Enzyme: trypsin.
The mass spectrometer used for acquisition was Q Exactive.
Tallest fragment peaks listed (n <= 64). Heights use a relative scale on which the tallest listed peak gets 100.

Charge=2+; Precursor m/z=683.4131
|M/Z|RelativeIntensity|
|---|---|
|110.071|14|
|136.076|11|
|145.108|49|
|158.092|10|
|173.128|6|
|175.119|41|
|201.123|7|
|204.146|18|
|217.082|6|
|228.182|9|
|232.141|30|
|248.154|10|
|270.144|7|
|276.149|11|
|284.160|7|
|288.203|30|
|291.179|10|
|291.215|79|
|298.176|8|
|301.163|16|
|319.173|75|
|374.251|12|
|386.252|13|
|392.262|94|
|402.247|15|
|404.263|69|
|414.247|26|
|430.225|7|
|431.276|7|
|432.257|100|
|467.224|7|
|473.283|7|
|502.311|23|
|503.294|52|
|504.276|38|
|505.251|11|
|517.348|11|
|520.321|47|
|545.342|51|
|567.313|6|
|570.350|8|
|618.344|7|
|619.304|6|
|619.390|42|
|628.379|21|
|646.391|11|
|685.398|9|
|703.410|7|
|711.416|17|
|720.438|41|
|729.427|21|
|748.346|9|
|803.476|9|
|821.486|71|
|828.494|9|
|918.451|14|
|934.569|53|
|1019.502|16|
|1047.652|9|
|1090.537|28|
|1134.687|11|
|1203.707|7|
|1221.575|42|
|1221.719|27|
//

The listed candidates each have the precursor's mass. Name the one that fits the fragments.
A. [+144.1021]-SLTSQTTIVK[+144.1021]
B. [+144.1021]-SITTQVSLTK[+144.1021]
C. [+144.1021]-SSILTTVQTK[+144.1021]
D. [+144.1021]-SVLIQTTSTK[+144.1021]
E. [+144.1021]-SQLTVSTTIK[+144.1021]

C, which is [+144.1021]-SSILTTVQTK[+144.1021].

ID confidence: 0.99
Peak annotations: cleaved tag (145.108); internal-SI-28 (173.128); internal-SI (201.123); a1 (204.146); b1 (232.141); a2 (291.179); y1 (291.215); b2-18 (301.163); b2 (319.173); y2-18 (374.251); y2 (392.262); a3 (404.263); b3-18 (414.247); b3 (432.257); y3-18 (502.311); y3-17 (503.294); a4 (517.348); y3 (520.321); b4 (545.342); y4 (619.390); b5-18 (628.379); b5 (646.391); y5-17 (703.410); y5 (720.438); b6-18 (729.427); y6-18 (803.476); y6 (821.486); b7-18 (828.494); y7 (934.569); y8 (1047.652); y9 (1134.687)